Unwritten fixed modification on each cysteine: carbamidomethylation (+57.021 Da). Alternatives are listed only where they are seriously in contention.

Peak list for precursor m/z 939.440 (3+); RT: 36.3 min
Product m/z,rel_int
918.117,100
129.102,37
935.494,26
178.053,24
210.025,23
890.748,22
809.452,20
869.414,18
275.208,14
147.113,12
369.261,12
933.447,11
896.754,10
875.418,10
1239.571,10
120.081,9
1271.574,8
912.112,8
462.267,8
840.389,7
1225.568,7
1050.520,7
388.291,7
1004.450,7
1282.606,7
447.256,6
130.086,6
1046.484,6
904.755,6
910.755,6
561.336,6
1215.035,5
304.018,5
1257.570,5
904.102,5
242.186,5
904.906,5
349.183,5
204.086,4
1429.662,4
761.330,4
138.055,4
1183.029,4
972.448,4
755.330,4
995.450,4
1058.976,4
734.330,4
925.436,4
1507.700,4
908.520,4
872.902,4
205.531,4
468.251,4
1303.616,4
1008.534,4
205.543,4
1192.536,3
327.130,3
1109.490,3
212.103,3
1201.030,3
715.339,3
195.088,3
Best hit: LVRPEVDVMCTAFHDNEETFLKK and a calcium ion in place of two protons (+37.947 Da), position not fixed by the fragments
Posterior probability: 40%
Precursor neutral mass: 2815.298 Da
Peak labels: 147.11 = y(1), 275.21 = y(2), 388.29 = y(3), 1008.53 = y(8), 369.26 = b(3), 809.45 = b(7), 908.52 = b(8), 129.10 = y(1)-H2O, 130.09 = y(1)-NH3, 120.08 = Imm-F

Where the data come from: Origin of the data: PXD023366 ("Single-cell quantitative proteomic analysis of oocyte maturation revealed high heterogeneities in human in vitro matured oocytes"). The sample was obtained from Homo sapiens. The sample was digested using trypsin. Recorded with HCD fragmentation (instrument: Q Exactive HF).